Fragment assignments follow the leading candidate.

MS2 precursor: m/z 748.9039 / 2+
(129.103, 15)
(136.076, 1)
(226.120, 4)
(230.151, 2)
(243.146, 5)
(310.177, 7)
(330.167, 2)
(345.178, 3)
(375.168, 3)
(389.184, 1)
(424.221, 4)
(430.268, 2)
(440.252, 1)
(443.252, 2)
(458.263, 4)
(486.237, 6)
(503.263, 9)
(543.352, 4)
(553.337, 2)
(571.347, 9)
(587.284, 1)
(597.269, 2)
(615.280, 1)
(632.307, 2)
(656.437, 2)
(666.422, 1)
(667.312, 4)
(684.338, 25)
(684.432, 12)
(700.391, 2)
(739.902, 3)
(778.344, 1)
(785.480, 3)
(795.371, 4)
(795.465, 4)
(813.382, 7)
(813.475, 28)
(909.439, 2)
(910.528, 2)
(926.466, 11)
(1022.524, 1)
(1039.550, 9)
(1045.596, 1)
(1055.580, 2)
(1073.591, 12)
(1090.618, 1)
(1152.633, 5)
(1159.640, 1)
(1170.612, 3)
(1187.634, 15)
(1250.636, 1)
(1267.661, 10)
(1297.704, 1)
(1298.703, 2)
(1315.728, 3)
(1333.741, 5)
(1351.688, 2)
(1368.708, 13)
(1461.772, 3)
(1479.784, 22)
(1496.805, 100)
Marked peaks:
  310.177 y2 +KY
  424.221 y3 +N
  587.284 y4 +Y
  684.338 y5 +P
  813.382 y6 +E
  926.466 y7 +L
  1039.550 y8 +L
  1152.633 y9 +L
  1267.661 y10 +D
  1368.708 y11 +T
  230.151 b2 +KT
  345.178 b3 +D
  458.263 b4 +L
  571.347 b5 +L
  684.432 b6 +L
  813.475 b7 +E
  910.528 b8 +P
  1073.591 b9 +Y
  1187.634 b10 +N
  1315.728 b11 +K
  667.312 y5-NH3
  795.371 y6-H2O
  909.439 y7-NH3
  1022.524 y8-NH3
  1250.636 y10-NH3
  1351.688 y11-NH3
  440.252 b4-H2O
  553.337 b5-H2O
  666.422 b6-H2O
  795.465 b7-H2O
  1055.580 b9-H2O
  1170.612 b10-NH3
  1298.703 b11-NH3
  430.268 a4
  543.352 a5
  656.437 a6
  785.480 a7
  1045.596 a9
  1159.640 a10
  739.902 parent-H2O++
  1496.805 parent
  243.146 int(NK)
  330.167 int(TDL)
  375.168 int(PYN)
  443.252 int(TDLL)
  503.263 int(PYNK)
  136.076 Y immonium
Assignment: KTDLLLEPYNKY 99%
Mods: none; Calculated mass: 1495.7922 Da; Bonds covered: 11 of 11; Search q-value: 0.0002; Protein: Myosin-9 (MYH9, P35579); Residues: 289-300; Species: Homo sapiens; Order not fixed by the main ion series: none

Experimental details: The sample is from Homo sapiens. Sample details: strain: HCT116; material: colon cancer cells. Undigested sample; no protease applied. Tandem mass spectra were obtained on Orbitrap Fusion Lumos.